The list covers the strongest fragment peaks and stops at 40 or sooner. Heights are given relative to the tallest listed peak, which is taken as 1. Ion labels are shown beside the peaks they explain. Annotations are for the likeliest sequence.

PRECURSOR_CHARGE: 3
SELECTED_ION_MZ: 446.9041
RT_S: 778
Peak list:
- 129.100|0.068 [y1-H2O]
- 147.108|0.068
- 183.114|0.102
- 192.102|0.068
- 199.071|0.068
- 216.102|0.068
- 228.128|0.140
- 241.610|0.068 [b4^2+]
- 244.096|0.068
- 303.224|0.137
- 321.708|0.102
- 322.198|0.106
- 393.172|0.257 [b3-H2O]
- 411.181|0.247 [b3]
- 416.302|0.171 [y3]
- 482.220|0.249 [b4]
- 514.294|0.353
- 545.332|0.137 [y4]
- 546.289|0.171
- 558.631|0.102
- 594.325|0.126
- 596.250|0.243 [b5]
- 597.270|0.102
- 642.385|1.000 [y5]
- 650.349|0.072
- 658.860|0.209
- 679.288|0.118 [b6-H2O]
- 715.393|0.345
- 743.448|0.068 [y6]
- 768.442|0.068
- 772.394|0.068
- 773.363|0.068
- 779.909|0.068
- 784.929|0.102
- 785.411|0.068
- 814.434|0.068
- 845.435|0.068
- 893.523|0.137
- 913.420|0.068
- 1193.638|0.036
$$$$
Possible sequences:
  HC(+57.02)LANTPELRK	near certain
Modified residues: carbamidomethylation on C2
Chemical formula: C56H95N19O17S
Calculated monoisotopic mass: 1337.6874 Da
Share of listed intensity explained: 45%
Backbone bonds with an ion: 6 of 10

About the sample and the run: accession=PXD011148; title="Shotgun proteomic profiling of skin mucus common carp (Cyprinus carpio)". Organism of origin: Cyprinus carpio. Conditions of this sample: material: skin mucus; treatment: non-exposed control; group: non-exposed control. Digest: trypsin. These spectra were measured on TripleTOF 5600.